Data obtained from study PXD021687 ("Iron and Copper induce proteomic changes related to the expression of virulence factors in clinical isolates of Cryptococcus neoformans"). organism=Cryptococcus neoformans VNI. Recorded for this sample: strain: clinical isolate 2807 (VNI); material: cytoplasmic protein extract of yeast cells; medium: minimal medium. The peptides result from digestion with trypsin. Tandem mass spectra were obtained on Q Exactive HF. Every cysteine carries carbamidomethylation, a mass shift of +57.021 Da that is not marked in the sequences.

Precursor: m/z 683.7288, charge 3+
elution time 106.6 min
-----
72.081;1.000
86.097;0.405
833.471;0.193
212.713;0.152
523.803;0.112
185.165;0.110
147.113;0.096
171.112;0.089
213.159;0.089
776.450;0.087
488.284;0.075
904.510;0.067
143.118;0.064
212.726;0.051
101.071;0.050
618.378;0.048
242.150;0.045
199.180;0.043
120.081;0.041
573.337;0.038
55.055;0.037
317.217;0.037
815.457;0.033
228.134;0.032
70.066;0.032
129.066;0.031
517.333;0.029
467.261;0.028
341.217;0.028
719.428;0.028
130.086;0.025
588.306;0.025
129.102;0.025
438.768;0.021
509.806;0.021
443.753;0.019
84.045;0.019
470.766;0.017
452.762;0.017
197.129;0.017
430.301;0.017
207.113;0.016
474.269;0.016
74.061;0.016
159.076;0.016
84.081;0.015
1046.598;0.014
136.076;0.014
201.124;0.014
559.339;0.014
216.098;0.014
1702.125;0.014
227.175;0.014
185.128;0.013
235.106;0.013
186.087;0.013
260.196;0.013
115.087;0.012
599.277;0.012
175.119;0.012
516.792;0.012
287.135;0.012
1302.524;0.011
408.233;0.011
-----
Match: LVQIEHALAAVAGGTTSLGIK
Certainty: high
Chemical formula: C91H157N25O28; Theoretical neutral mass: 2048.1630 Da; Share of listed intensity explained: 80%; Bond coverage: 15 of 20; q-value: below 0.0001; Protein match: Proteasome subunit alpha type (CNAG_03941, J9VJ64); Location: 23-43; Protein's organism: Cryptococcus neoformans; Neutral mass: 2048.165 Da; Order taken from the database: L1-V2, I4-L8
Ions assigned:
-----
72.081;1.000 "Imm-V"
86.097;0.405 "Imm-L/I"
833.471;0.193 "y9"
212.713;0.152 "unassigned"
523.803;0.112 "b10++"
185.165;0.110 "a2"
147.113;0.096 "y1"
171.112;0.089 "int. AV"
213.159;0.089 "b2"
776.450;0.087 "y8"
488.284;0.075 "b9++"
904.510;0.067 "unassigned"
143.118;0.064 "int. AV-CO"
212.726;0.051 "unassigned"
101.071;0.050 "Imm-Q"
618.378;0.048 "y6"
242.150;0.045 "int. QI"
199.180;0.043 "unassigned"
120.081;0.041 "unassigned"
573.337;0.038 "b11++"
55.055;0.037 "unassigned"
317.217;0.037 "y3"
815.457;0.033 "y9-H2O"
228.134;0.032 "int. VQ"
70.066;0.032 "unassigned"
129.066;0.031 "int. AG"
517.333;0.029 "y5"
467.261;0.028 "unassigned"
341.217;0.028 "b3"
719.428;0.028 "y7"
130.086;0.025 "y1-NH3"
588.306;0.025 "unassigned"
129.102;0.025 "y1-H2O"
438.768;0.021 "unassigned"
509.806;0.021 "unassigned"
443.753;0.019 "unassigned"
84.045;0.019 "Imm-E-H2O"
470.766;0.017 "unassigned"
452.762;0.017 "b8++"
197.129;0.017 "unassigned"
430.301;0.017 "y4"
207.113;0.016 "unassigned"
474.269;0.016 "unassigned"
74.061;0.016 "y1++"
159.076;0.016 "int. GT"
84.081;0.015 "Imm-K-NH3"
1046.598;0.014 "b10"
136.076;0.014 "unassigned"
201.124;0.014 "int. SL"
559.339;0.014 "unassigned"
216.098;0.014 "int. GGT"
1702.125;0.014 "unassigned"
227.175;0.014 "unassigned"
185.128;0.013 "int. AL"
235.106;0.013 "unassigned"
186.087;0.013 "int. AGG"
260.196;0.013 "y2"
115.087;0.012 "unassigned"
599.277;0.012 "unassigned"
175.119;0.012 "unassigned"
516.792;0.012 "unassigned"
287.135;0.012 "int. AGGT"
1302.524;0.011 "unassigned"
408.233;0.011 "y9-H2O++"
-----